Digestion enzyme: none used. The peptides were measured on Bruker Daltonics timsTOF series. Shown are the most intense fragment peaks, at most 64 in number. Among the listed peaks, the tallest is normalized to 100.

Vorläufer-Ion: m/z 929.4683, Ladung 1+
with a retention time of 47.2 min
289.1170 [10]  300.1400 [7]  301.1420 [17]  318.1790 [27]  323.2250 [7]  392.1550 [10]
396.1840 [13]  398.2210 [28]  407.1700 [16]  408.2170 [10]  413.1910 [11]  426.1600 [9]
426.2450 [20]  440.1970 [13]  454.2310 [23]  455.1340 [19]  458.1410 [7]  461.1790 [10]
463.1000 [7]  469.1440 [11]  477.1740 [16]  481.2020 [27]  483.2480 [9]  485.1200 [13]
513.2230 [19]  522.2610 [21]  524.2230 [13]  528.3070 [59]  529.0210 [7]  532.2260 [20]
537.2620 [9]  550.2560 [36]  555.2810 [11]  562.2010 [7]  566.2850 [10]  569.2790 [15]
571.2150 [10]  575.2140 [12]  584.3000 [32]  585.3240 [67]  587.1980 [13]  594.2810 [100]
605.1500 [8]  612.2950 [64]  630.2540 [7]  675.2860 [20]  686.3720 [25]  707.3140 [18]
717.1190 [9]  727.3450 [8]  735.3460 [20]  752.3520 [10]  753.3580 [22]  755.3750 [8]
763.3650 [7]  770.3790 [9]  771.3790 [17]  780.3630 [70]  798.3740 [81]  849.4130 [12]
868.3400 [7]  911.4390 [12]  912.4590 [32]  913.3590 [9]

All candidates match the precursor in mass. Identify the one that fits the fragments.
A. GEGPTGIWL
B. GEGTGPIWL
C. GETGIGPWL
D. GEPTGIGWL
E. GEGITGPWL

Candidate B. For the b and y ions, the match counts are 4 for A, 6 for B, 4 for C, 4 for D and 4 for E.

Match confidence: 0.99
Identified fragments:
318.1790 → y2
481.2020 → b6-H2O
528.3070 → y4
584.3000 → a7
585.3240 → y5
594.2810 → b7-H2O
612.2950 → b7
686.3720 → y6
770.3790 → a8
780.3630 → b8-H2O
798.3740 → b8
911.4390 → parent-H2O
912.4590 → parent-NH3